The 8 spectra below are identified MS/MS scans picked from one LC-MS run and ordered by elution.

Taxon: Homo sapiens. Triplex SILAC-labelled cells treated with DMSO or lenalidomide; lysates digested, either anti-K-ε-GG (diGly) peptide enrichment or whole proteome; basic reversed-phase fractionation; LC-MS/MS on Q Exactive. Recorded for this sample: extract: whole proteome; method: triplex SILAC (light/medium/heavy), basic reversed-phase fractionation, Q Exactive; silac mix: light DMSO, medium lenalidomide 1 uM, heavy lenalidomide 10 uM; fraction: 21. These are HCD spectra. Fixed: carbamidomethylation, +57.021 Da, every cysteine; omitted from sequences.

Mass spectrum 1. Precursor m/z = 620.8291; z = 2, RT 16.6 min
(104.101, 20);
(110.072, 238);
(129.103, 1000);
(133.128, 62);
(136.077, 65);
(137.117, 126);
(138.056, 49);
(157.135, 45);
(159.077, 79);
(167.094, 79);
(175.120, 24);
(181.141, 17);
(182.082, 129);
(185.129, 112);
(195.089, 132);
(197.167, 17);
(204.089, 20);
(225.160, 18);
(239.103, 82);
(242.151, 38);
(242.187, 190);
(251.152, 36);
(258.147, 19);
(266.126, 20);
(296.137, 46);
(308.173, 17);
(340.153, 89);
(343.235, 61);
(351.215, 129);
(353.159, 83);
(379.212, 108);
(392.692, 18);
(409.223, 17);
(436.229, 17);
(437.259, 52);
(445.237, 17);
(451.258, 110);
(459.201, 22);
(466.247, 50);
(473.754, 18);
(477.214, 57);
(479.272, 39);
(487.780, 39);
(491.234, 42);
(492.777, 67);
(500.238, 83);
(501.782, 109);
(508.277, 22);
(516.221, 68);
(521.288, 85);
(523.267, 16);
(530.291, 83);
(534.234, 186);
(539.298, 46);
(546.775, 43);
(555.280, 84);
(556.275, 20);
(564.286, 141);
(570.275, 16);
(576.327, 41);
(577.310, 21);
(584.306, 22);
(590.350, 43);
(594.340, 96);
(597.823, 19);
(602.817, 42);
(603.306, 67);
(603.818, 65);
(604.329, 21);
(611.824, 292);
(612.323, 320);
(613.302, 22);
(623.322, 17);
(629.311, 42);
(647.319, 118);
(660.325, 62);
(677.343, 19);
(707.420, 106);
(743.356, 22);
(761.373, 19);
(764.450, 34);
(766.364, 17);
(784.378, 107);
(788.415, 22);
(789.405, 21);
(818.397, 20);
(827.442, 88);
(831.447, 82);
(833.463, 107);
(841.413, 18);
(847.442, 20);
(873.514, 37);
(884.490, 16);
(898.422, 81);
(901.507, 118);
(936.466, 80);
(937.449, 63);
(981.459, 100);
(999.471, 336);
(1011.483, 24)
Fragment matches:
mz,ion
182.082,y1
239.103,y2
340.153,y3
477.214,y4
534.234,y5
647.319,y6
784.378,y7
392.692,y7²⁺
898.422,y8
999.471,y9
500.238,y9²⁺
564.286,y10²⁺
242.187,b2
343.235,b3
594.340,b5
707.420,b6
764.450,b7
901.507,b8
451.258,b8²⁺
501.782,b9²⁺
530.291,b10²⁺
459.201,y4-H2O
516.221,y5-H2O
629.311,y6-H2O
766.364,y7-H2O
981.459,y9-H2O
491.234,y9-H2O²⁺
555.280,y10-H2O²⁺
225.160,b2-NH3
576.327,b5-H2O
577.310,b5-NH3
492.777,b9-H2O²⁺
521.288,b10-H2O²⁺
873.514,a8
611.824,p-H2O²⁺
159.077,internal-TG
167.094,internal-GH-CO
195.089,internal-GH
251.152,internal-HI
296.137,internal-GHT
308.173,internal-HIG
353.159,internal-TNH
409.223,internal-IGHT
466.247,internal-TNHI
110.072,imm. H
136.077,imm. Y
612.323,p-H2O²⁺ iso1
Candidate peptides:
  LKTNHIGHTGY 0.99
Taxon: Homo sapiens

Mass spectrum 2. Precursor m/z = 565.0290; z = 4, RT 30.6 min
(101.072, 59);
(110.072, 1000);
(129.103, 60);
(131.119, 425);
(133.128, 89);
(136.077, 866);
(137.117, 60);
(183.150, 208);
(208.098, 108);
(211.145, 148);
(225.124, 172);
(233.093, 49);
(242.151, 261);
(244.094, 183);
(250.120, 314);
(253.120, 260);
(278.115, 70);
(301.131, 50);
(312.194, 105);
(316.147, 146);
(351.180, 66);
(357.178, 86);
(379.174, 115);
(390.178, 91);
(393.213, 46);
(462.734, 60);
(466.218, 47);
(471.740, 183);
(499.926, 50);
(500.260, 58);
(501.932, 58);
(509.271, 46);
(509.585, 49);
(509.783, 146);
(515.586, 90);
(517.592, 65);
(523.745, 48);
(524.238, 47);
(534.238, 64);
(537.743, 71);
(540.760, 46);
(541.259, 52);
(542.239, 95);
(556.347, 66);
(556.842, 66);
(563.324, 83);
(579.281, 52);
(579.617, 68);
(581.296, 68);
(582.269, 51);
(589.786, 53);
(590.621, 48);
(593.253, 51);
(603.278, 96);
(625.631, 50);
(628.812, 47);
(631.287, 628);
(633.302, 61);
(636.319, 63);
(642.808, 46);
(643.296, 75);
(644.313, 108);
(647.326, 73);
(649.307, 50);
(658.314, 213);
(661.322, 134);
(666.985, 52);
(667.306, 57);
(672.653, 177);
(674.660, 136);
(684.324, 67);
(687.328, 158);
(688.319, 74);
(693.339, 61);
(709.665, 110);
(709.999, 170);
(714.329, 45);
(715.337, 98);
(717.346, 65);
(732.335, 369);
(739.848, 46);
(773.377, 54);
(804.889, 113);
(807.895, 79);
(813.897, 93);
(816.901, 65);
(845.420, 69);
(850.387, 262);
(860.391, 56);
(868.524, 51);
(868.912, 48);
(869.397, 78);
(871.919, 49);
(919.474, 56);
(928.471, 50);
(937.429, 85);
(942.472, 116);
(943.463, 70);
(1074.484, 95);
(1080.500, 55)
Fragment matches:
mz,ion
253.120,y2
390.178,y3
534.238,y5
631.287,y6
316.147,y6²⁺
732.335,y7
845.420,y8
942.472,y9
471.740,y9²⁺
515.586,y14³⁺
672.653,y18³⁺
715.337,y19³⁺
242.151,b2
357.178,b3
589.786,b10²⁺
658.314,b11²⁺
714.329,y7-H2O
462.734,y9-H2O²⁺
225.124,b2-NH3
581.296,b5-NH3
649.307,b11-H2O²⁺
183.150,internal-PL-CO
211.145,internal-PL
244.094,internal-QD
301.131,internal-HY
312.194,internal-PLT
379.174,internal-PGSH
466.218,internal-DHRG
542.239,internal-PGSHY
101.072,imm. Q
110.072,imm. H
136.077,imm. Y
Candidate peptides:
  LQDQLDHRGDHPLTPGSHYA 0.99
Taxon: Homo sapiens

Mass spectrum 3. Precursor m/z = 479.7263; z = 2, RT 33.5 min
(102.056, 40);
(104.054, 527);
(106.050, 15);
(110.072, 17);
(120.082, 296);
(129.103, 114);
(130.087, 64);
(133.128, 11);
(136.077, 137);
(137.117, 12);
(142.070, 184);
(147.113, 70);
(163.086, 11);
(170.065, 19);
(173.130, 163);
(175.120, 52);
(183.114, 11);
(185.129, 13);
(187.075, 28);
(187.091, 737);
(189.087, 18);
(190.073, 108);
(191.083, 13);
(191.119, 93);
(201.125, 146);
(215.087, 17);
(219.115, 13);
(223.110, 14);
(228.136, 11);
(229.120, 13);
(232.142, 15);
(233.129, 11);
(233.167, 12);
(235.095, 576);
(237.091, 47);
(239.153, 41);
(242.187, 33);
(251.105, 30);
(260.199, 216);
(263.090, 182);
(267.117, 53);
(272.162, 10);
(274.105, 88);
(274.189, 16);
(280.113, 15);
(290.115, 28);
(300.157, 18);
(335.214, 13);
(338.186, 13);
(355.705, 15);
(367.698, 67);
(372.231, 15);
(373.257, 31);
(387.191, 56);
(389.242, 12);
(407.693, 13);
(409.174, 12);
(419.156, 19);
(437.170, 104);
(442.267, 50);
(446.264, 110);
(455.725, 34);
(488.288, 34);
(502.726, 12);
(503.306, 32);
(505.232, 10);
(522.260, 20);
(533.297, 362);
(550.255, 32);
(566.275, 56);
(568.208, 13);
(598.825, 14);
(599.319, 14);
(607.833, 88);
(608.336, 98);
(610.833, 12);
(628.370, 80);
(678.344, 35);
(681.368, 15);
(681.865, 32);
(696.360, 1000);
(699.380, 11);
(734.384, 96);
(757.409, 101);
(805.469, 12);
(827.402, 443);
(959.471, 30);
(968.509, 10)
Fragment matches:
mz,ion
147.113,y1
260.199,y2
389.242,y3
446.264,y4
533.297,y5
696.360,y6
827.402,y7
263.090,b2
129.103,y1-H2O
130.087,y1-NH3
242.187,y2-H2O
678.344,y6-H2O
235.095,a2
223.110,internal-YS-CO
251.105,internal-YS
274.105,internal-SGE
300.157,internal-GEL
387.191,internal-SGEL
437.170,internal-YSGE
102.056,imm. E
104.054,imm. M
136.077,imm. Y
Candidate peptides:
  MMYSGELK 0.99

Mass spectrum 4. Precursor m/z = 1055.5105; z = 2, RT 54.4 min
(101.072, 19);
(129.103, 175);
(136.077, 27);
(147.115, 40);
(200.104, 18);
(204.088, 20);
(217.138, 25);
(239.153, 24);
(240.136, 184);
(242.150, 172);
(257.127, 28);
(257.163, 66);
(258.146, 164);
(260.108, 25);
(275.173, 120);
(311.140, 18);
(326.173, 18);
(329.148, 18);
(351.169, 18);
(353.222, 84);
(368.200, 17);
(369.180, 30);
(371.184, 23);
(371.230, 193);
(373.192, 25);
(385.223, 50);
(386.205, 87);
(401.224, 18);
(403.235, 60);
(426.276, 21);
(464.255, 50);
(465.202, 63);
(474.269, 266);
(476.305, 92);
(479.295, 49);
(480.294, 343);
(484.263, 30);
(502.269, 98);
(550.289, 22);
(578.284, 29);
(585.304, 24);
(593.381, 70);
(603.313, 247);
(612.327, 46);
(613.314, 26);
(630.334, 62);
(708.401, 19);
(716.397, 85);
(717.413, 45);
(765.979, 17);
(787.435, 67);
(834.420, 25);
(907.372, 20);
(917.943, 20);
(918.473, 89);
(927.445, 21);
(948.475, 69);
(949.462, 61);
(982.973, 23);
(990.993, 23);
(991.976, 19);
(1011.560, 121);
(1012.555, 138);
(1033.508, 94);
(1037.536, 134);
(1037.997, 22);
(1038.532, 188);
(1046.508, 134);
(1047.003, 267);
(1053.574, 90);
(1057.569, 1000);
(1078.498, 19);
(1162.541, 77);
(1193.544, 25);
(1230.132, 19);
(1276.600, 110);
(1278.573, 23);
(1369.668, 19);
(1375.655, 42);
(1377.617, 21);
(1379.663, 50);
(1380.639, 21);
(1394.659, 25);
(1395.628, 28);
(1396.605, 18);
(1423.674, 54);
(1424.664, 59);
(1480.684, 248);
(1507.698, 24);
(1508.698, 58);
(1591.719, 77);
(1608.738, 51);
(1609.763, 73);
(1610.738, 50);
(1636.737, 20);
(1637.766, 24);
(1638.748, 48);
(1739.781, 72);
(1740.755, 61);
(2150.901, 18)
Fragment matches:
mz,ion
147.115,y1
275.173,y2
403.235,y3
474.269,y4
603.313,y5
716.397,y6
787.435,y7
918.473,y8
1033.508,y9
1162.541,y10
1276.600,y11
1423.674,y12
1480.684,y13
1608.738,y14
1739.781,y15
990.993,y17²⁺
258.146,b2
371.230,b3
502.269,b4
630.334,b5
834.420,b7
948.475,b8
1507.698,b13
1636.737,b14
129.103,y1-H2O
257.163,y2-H2O
385.223,y3-H2O
386.205,y3-NH3
585.304,y5-H2O
1591.719,y14-NH3
917.943,y16-H2O²⁺
240.136,b2-H2O
353.222,b3-H2O
484.263,b4-H2O
612.327,b5-H2O
613.314,b5-NH3
1046.508,p-H2O²⁺
1047.003,p-NH3²⁺
200.104,internal-AQ
257.127,internal-QQ
260.108,internal-MQ
329.148,internal-EAQ
373.192,internal-LMQ
101.072,imm. Q
Candidate peptides:
  EKLMQGFNEDMAIEAQQK 0.99

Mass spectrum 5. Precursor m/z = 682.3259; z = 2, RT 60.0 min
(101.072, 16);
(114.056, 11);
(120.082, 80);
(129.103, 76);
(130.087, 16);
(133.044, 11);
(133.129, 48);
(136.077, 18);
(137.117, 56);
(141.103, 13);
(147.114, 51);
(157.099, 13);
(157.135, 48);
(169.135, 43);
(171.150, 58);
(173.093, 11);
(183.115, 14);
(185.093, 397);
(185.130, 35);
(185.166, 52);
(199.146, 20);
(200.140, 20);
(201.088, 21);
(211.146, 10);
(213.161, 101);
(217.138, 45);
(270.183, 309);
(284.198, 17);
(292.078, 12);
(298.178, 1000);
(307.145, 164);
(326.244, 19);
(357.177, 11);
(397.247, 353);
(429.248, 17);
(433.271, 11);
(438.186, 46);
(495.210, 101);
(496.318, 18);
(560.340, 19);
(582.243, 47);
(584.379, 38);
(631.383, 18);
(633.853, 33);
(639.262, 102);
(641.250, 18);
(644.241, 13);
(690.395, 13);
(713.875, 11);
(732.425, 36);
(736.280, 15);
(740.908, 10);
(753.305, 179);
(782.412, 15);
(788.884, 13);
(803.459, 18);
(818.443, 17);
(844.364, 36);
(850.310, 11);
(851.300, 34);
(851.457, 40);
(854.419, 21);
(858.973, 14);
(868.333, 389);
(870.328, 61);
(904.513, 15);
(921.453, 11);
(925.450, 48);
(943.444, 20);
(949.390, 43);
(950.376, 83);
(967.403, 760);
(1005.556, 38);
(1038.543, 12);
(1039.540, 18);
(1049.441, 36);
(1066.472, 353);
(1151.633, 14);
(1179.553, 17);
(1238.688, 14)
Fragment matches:
mz,ion
147.114,y1
307.145,y2
438.186,y3
495.210,y4
582.243,y5
639.262,y6
753.305,y7
868.333,y8
967.403,y9
1066.472,y10
1179.553,y11
114.056,b1
185.093,b2
298.178,b3
397.247,b4
496.318,b5
782.412,b8
129.103,y1-H2O
130.087,y1-NH3
736.280,y7-NH3
851.300,y8-NH3
949.390,y9-H2O
950.376,y9-NH3
1049.441,y10-NH3
157.099,a2
270.183,a3
157.135,internal-AL-CO
171.150,internal-VV-CO
185.130,internal-AL
185.166,internal-LV-CO
199.146,internal-VV
213.161,internal-LV
284.198,internal-ALV
292.078,internal-MC
133.044,imm. C(cam)
Candidate peptides:
  [+42.0106]-AALVVDNGSGMCK 0.99
Taxon: Homo sapiens

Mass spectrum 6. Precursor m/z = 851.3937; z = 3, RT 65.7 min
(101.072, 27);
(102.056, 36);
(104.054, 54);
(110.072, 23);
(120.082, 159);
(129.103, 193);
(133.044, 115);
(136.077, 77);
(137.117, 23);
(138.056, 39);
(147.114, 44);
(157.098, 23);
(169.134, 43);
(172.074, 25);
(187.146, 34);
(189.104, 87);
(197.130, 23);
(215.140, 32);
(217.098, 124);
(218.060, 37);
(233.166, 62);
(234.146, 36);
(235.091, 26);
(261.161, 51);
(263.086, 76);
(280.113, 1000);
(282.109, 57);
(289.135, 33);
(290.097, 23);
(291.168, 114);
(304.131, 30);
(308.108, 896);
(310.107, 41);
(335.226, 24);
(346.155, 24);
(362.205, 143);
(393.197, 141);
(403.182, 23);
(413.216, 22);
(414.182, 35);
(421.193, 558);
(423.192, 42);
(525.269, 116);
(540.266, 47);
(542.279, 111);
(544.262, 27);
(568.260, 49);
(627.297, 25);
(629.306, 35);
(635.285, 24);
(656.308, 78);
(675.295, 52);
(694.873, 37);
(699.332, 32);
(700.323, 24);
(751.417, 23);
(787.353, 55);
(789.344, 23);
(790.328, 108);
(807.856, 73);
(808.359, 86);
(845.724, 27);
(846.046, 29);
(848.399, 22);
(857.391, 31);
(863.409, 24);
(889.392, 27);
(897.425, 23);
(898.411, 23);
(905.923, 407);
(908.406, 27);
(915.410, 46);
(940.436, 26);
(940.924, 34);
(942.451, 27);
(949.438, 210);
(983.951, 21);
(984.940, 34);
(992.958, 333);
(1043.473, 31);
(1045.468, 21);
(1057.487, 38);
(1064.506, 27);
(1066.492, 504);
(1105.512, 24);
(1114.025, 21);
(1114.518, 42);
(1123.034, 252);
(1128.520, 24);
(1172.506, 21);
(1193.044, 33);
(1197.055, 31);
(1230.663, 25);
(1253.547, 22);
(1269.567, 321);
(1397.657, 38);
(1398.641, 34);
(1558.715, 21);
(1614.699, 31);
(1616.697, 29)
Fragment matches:
mz,ion
147.114,y1
234.146,y2
291.168,y3
362.205,y4
525.269,y5
656.308,y6
787.353,y7
915.410,y8
1043.473,y9
1172.506,y10
1269.567,y11
635.285,y11²⁺
1397.657,y12
699.332,y12²⁺
1614.699,y14
807.856,y14²⁺
857.391,y15²⁺
905.923,y16²⁺
949.438,y17²⁺
992.958,y18²⁺
1066.492,y19²⁺
1123.034,y20²⁺
308.108,b2
421.193,b3
568.260,b4
129.103,y1-H2O
848.399,y15-H2O²⁺
940.436,y17-H2O²⁺
940.924,y17-NH3²⁺
983.951,y18-H2O²⁺
1057.487,y19-H2O²⁺
1114.025,y20-H2O²⁺
1114.518,y20-NH3²⁺
290.097,b2-H2O
403.182,b3-H2O
133.044,a1
280.113,a2
393.197,a3
540.266,a4
845.724,p-NH3³⁺
157.098,internal-VG
169.134,internal-PV-CO
197.130,internal-PV
218.060,internal-GC
233.166,internal-FI-CO
261.161,internal-FI
289.135,internal-CK
346.155,internal-GCK
414.182,internal-PVGC
542.279,internal-PVGCK
101.072,imm. Q
102.056,imm. E
104.054,imm. M
120.082,imm. F
136.077,imm. Y
808.359,y14²⁺ iso1
Candidate peptides:
  CFIFSSPVGCKPEQQMMYAGSK 0.99

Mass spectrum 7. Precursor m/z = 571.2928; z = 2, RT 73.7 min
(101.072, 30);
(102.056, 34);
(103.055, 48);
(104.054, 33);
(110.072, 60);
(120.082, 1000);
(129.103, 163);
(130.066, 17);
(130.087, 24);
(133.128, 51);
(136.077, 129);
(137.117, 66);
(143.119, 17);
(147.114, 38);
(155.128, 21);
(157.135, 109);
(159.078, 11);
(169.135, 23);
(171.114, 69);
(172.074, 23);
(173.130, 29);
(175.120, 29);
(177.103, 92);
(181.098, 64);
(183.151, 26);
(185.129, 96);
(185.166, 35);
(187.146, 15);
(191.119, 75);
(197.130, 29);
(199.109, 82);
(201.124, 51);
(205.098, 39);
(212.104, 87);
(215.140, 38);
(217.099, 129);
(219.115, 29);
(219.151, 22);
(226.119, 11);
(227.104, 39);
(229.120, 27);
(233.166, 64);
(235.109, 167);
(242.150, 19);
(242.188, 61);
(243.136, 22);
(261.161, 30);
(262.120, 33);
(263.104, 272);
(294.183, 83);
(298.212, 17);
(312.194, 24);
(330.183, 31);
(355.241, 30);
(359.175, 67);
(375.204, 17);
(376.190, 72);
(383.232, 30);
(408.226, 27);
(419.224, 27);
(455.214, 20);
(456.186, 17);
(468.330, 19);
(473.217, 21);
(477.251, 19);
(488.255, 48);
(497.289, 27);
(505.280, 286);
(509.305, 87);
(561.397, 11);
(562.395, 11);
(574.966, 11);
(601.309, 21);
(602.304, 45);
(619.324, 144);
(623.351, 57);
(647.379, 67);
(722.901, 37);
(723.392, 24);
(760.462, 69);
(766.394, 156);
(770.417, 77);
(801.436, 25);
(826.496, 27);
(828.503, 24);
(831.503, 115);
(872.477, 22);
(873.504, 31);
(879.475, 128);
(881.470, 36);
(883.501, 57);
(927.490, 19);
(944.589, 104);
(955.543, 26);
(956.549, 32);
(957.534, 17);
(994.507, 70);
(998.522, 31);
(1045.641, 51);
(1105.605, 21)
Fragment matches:
mz,ion
147.114,y1
294.183,y2
408.226,y3
505.280,y4
619.324,y5
766.394,y6
879.475,y7
994.507,y8
263.104,b2
376.190,b3
129.103,y1-H2O
130.087,y1-NH3
488.255,y4-NH3
235.109,a2
201.124,internal-DL-CO
212.104,internal-NP
229.120,internal-DL
233.166,internal-LF-CO
261.161,internal-LF
262.120,internal-FN
359.175,internal-FNP
375.204,internal-LFN
473.217,internal-FNPN
120.082,imm. F
Candidate peptides:
  FDLFNPNFK 0.99
Taxon: Homo sapiens

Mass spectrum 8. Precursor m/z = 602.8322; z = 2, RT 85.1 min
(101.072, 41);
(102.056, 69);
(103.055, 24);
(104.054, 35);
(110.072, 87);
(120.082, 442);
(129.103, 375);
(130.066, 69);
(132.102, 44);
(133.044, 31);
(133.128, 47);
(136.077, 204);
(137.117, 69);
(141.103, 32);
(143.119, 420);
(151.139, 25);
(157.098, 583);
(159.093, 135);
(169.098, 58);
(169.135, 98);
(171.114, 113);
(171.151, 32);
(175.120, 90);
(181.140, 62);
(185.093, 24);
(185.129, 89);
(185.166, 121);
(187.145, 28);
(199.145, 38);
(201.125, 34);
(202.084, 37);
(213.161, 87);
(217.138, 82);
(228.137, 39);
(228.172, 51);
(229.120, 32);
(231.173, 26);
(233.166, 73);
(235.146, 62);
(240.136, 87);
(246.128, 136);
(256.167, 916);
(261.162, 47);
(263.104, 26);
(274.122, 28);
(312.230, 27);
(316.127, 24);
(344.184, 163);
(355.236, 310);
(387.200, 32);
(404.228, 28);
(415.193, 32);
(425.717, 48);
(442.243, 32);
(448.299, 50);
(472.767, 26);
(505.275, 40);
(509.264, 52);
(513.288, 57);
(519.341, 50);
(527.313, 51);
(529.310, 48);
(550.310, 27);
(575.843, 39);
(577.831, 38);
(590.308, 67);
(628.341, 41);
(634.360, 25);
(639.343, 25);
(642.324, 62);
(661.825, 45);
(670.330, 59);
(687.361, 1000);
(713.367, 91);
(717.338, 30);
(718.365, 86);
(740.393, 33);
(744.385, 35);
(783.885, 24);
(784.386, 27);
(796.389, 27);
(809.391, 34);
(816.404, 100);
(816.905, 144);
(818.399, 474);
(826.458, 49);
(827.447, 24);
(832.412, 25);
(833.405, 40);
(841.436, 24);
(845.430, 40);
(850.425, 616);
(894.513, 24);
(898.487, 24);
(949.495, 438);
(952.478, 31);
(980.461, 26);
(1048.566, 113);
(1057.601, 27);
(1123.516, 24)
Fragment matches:
mz,ion
175.120,y1
404.228,y3
590.308,y4
687.361,y5
344.184,y5²⁺
850.425,y6
425.717,y6²⁺
949.495,y7
1048.566,y8
157.098,b1
256.167,b2
355.236,b3
387.200,y3-NH3
670.330,y5-NH3
832.412,y6-H2O
833.405,y6-NH3
129.103,a1
228.172,a2
171.151,internal-VV-CO
199.145,internal-VV
101.072,imm. Q
136.077,imm. Y
159.093,imm. W
Candidate peptides:
  [+43.0058]-LVVYPWTQR 0.99